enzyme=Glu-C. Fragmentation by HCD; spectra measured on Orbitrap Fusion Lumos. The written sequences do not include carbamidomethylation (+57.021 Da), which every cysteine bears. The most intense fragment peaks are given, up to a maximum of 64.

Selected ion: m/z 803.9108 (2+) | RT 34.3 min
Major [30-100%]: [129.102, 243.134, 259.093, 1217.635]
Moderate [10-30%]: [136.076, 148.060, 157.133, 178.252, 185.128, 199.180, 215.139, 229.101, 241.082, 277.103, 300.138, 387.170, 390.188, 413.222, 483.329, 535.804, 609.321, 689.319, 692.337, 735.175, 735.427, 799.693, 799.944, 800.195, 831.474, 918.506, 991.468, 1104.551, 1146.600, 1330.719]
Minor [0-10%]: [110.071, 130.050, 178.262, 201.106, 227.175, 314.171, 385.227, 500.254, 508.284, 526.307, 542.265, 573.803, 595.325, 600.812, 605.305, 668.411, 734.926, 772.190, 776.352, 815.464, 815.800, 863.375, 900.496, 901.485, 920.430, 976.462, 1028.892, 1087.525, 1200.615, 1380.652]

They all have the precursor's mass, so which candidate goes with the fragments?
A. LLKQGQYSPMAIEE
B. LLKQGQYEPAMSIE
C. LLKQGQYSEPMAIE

A, namely LLKQGQYSPMAIEE. b and y ions matched: 17 for A, 7 for B and 9 for C.

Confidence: 99%
Ions assigned: 130.050 (y1-H2O), 136.076 (Imm-Y), 148.060 (y1), 157.133 (AI-CO internal), 185.128 (AI internal), 199.180 (a2), 201.106 (PM-CO internal), 215.139 (IE-CO internal), 227.175 (b2), 229.101 (PM internal), 243.134 (IE internal), 259.093 (y2-H2O), 277.103 (y2), 300.138 (PMA internal), 314.171 (AIE internal), 387.170 (SPMA internal), 390.188 (y3), 413.222 (PMAI internal), 483.329 (b4), 508.284 (b9++), 542.265 (PMAIE internal), 573.803 (b10++), 600.812 (b11-NH3++), 609.321 (b11++), 668.411 (b6), 689.319 (y6), 776.352 (y7), 831.474 (b7), 900.496 (b8-H2O), 901.485 (b8-NH3), 918.506 (b8), 1146.600 (b10), 1200.615 (b11-NH3), 1217.635 (b11), 1330.719 (b12), 1380.652 (y12)